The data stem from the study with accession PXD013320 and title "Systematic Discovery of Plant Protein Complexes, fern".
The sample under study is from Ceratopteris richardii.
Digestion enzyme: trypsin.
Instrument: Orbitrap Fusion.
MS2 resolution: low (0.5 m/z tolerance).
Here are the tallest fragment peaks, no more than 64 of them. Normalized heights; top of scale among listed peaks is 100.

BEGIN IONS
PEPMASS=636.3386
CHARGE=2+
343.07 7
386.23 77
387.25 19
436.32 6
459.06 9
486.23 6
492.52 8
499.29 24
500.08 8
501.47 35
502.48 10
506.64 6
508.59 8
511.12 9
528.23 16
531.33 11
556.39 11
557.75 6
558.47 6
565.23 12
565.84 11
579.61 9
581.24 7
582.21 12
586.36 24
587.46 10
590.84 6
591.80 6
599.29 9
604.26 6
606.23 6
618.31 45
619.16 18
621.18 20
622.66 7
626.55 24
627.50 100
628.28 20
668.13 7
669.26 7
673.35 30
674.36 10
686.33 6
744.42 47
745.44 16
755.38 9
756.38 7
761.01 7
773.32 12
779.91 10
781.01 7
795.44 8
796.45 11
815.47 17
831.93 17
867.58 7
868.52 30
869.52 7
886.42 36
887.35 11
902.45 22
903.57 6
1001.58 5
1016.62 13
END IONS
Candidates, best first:
#1 AALNSAASSLPNR 99%
Monoisotopic mass: 1270.6630 Da | Share of listed intensity explained: 58% | Cleavages seen: 9 of 12
Fragment matches: 386.23 is y3; 387.25 is y3 13C; 499.29 is y4; 528.23 is b6; 565.23 is y11 2+; 581.24 is b7-H2O; 582.21 is b7-NH3; 586.36 is y5; 587.46 is y5 13C; 599.29 is b7; 627.50 is precursor-H2O 2+; 669.26 is b8-NH3; 673.35 is y6; 674.36 is y6 13C; 686.33 is b8; 744.42 is y7; 745.44 is y7 13C; 755.38 is b9-H2O; 773.32 is b9; 815.47 is y8; 868.52 is b10-H2O; 886.42 is b10; 887.35 is b10 13C; 902.45 is y9; 903.57 is y9 13C; 1016.62 is y10